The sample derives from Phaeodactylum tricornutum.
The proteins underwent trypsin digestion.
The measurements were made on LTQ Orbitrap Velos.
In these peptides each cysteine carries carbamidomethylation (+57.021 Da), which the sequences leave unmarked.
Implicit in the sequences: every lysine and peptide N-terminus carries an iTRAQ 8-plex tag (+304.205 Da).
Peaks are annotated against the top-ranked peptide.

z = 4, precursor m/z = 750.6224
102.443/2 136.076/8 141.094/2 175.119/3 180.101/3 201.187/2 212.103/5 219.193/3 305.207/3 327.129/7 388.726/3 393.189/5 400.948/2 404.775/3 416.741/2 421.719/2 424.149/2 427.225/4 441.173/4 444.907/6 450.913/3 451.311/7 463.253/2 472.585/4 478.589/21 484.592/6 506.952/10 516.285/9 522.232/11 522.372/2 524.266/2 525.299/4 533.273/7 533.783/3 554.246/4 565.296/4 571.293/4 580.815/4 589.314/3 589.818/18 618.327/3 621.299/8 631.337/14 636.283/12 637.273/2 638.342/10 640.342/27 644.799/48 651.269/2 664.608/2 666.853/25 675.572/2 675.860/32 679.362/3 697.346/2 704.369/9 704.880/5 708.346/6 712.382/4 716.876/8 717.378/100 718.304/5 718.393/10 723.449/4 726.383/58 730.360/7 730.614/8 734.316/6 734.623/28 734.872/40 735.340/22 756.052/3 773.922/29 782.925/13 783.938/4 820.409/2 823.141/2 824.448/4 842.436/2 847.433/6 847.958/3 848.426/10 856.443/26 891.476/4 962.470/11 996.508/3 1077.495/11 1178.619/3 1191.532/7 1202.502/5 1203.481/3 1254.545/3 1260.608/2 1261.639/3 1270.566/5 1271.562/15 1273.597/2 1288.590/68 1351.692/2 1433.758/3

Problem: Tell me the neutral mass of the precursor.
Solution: Result 2998.460 Da; calc: (m/z − 1.00728) × 4.

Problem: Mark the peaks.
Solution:
| m/z | ion |
|---|---|
| 175.119 | y1 +R |
| 393.189 | y2 +W[Dioxidation] |
| 522.232 | y3 +E |
| 621.299 | y4 +V |
| 735.340 | y5 +N |
| 848.426 | y6 +L |
| 962.470 | y7 +N |
| 1077.495 | y8 +D |
| 1191.532 | y9 +N |
| 1288.590 | y10 +P |
| 644.799 | y10^2+ |
| 718.304 | y11^2+ +M[Oxidation] |
| 388.726 | b4^2+ |
| 891.476 | b5 +D |
| 533.273 | b7^2+ +SS |
| 1178.619 | b8 +L |
| 589.818 | b8^2+ |
| 640.342 | b9^2+ +T |
| 675.860 | b10^2+ +A |
| 726.383 | b11^2+ +T |
| 782.925 | b12^2+ +L |
| 856.443 | b13^2+ +M[Oxidation] |
| 1270.566 | y10-H2O |
| 1271.562 | y10-NH3 |
| 636.283 | y10-NH3^2+ |
| 524.266 | b7-H2O^2+ |
| 580.815 | b8-H2O^2+ |
| 631.337 | b9-H2O^2+ |
| 666.853 | b10-H2O^2+ |
| 1433.758 | b11-H2O |
| 717.378 | b11-H2O^2+ |
| 773.922 | b12-H2O^2+ |
| 847.433 | b13-H2O^2+ |
| 734.623 | precursor-CH4SO^4+ |
| 212.103 | PN internal |
| 327.129 | PND internal |
| 441.173 | PNDN internal |
| 734.872 | precursor-CH4SO^4+ isotope |

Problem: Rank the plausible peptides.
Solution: RLSDDSSLTATLM[Oxidation]PNDNLNVEW[Dioxidation]R (90%)

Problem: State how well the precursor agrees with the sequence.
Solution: Calculated m/z: 750.6225; error: -0.1 ppm.